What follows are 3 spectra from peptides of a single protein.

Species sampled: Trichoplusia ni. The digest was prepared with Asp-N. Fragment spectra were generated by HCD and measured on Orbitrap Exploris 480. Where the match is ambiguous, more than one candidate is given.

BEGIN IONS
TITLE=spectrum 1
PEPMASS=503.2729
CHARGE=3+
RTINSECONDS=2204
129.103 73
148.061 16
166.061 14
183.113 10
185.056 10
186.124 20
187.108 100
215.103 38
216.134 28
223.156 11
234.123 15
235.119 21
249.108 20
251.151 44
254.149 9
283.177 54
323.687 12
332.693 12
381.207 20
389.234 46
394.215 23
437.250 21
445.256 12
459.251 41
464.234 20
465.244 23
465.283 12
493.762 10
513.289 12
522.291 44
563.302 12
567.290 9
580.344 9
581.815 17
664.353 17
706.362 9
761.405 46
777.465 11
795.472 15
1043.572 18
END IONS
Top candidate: DVLHPGKPTVSKTE
Assignment confidence: almost certain
Interpreted peaks: y1 148.061 | y2 249.108 | y4 464.234 | y5 563.302 | y6 664.353 | y7 761.405 | y7++ 381.207 | y8++ 445.256 | y10 1043.572 | y10++ 522.291 | y11+++ 394.215 | b2 215.103 | b4 465.244 | y10-H2O++ 513.289 | y11-H2O++ 581.815 | a2 187.108 | a4 437.250 | GK internal 186.124 | SK internal 216.134 | LH-CO internal 223.156 | HP internal 235.119 | LH internal 251.151 | PGK internal 283.177 | PGKPTV internal 580.344

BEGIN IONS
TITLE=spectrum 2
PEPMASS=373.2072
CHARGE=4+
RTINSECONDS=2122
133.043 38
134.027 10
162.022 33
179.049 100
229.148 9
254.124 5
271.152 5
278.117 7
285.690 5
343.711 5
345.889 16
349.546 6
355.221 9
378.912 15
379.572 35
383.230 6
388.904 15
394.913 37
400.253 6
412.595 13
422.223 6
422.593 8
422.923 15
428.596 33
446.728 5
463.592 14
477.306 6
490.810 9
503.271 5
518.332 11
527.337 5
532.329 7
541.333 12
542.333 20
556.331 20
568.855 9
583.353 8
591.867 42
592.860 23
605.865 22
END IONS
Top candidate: TNRLLARKQMVC[Carbamidomethyl]
Assignment confidence: almost certain
Interpreted peaks: y1 179.049 | y2 278.117 | y7++ 446.728 | y8++ 503.271 | y11+++ 463.592 | b8++ 477.306 | b9++ 541.333 | b9-H2O++ 532.329 | imm C(cam) 133.043

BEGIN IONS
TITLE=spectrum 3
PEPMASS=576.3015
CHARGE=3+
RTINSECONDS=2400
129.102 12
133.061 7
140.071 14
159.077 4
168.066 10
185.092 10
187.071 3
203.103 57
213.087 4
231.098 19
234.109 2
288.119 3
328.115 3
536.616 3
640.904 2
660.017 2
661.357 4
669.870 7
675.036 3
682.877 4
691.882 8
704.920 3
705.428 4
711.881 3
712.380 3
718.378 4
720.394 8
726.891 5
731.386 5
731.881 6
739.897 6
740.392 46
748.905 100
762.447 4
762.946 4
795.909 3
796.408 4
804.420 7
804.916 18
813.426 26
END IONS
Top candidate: TEGTATIRTRKFMTN
Assignment confidence: almost certain
Interpreted peaks: y1 133.061 | y2 234.109 | y6 796.408 | y11++ 669.870 | y12++ 720.394 | y13++ 748.905 | y14++ 813.426 | b2 231.098 | b3 288.119 | y11-NH3++ 661.357 | y12-NH3++ 711.881 | y13-H2O++ 739.897 | y13-NH3++ 740.392 | y14-H2O++ 804.420 | y14-NH3++ 804.916 | b2-H2O 213.087 | a2 203.103 | GT internal 159.077 | EG internal 187.071 | y12-NH3++ isotope 712.380

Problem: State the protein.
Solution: 40S ribosomal protein S24 (LOC113494829, A0A7E5VLP1).

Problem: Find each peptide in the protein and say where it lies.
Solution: TEGTATIRTRKFMTN (2-16), TNRLLARKQMVC (15-26), DVLHPGKPTVSKTE (27-40).

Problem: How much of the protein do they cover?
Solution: 39/132 residues (30%).